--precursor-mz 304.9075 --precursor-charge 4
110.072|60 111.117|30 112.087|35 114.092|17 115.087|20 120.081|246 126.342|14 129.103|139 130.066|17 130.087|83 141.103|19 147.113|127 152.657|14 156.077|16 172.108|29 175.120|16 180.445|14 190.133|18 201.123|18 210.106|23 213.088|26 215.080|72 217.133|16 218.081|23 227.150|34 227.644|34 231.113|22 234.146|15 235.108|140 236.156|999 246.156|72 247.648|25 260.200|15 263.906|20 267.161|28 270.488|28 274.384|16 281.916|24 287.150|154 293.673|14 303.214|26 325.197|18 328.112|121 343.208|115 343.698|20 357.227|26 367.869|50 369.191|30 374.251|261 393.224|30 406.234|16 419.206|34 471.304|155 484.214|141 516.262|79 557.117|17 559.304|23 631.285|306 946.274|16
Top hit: N(+0.98)FRPDDPARK (98%)
Mods: deamidation on N1
Molecular formula: C52H81N17O17
Theoretical neutral mass: 1215.5996 Da
Mass error: +1.0 ppm
Cleavages seen: 8 of 9
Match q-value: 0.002
Annotated peaks: immonium R-NH3 = 112.087, immonium F = 120.081, y1-H2O = 129.103, y1-NH3 = 130.087, y1 = 147.113, b3++ = 210.106, internal PD = 213.088, y4-NH3++ = 227.644, a2 = 235.108, y4++ = 236.156, y5++ = 293.673, y2 = 303.214, internal PAR = 325.197, internal PDD = 328.112, y3-NH3 = 357.227, y9+++ = 367.869, internal RPD = 369.191, y3 = 374.251, b3 = 419.206, y4 = 471.304, internal RPDD = 484.214, b4 = 516.262, b5 = 631.285

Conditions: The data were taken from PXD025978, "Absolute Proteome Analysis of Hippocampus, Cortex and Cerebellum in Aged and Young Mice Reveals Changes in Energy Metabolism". The sample originates from Mus musculus. Sample conditions: strain: C57BL/10J; extract: SDS lysate, MED FASP LysC and trypsin digest. Digestion: trypsin. Acquisition: HCD on Q Exactive HF.